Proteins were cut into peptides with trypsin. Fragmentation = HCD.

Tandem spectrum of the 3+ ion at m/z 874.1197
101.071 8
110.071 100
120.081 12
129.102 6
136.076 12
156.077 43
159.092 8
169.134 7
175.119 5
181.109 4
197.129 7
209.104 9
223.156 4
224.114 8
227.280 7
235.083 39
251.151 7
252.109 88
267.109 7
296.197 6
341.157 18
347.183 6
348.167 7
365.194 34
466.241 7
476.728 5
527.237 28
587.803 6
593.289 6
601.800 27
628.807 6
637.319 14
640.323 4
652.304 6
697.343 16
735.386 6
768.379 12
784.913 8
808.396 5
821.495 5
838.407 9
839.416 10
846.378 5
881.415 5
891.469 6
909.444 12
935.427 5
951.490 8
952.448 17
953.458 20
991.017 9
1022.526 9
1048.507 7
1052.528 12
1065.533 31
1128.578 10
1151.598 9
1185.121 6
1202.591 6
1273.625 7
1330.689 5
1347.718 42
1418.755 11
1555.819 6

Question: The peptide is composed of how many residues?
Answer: Number of residues: 25.

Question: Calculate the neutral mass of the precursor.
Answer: From (m/z − 1.00728) × 3 we get 2619.337 Da.

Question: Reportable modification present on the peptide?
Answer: No reportable modification.

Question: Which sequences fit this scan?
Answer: NHLTGETQALHAPVVVNAAGIWGQH
Estimated probability: 99%
Next best: -

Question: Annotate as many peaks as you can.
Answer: {"y1": 156.077, "y3": 341.157, "y4": 527.237, "y5": 640.323, "y6": 697.343, "y7": 768.379, "y8": 839.416, "y9": 953.458, "y10": 1052.528, "y11": 1151.598, "y13": 1347.718, "y14": 1418.755, "y15": 1555.819, "y22^2": 1128.578, "y23^2": 1185.121, "b2": 252.109, "b3": 365.194, "b4": 466.241, "b6": 652.304, "b8": 881.415, "b9": 952.448, "b9^2": 476.728, "b10": 1065.533, "b11": 1202.591, "b11^2": 601.800, "b12": 1273.625, "b12^2": 637.319, "b14^2": 735.386, "b15^2": 784.913, "b17^2": 891.469, "b20^2": 991.017, "y2-NH3": 267.109, "y13-NH3": 1330.689, "b2-NH3": 235.083, "b3-H2O": 347.183, "b3-NH3": 348.167, "b9-NH3": 935.427, "b10-NH3": 1048.507, "b11-NH3^2": 593.289, "b12-NH3^2": 628.807, "a2": 224.114, "internal-PV-CO": 169.134, "internal-HA-CO": 181.109, "internal-PV": 197.129, "internal-HA": 209.104, "internal-HL-CO": 223.156, "internal-HL": 251.151, "internal-PVV": 296.197, "Imm-Q": 101.071, "Imm-H": 110.071, "Imm-W": 159.092}

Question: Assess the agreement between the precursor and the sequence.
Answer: Referenced to the computed m/z of 874.1175, the error is +2.5 ppm.

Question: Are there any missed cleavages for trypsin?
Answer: None present.

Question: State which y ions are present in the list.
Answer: y1, y3, y4, y5, y6, y7, y8, y9, y10, y11, y13, y14, y15, y22 and y23.

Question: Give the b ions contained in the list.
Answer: b2, b3, b4, b6, b8, b9, b10, b11, b12, b14, b15, b17 and b20.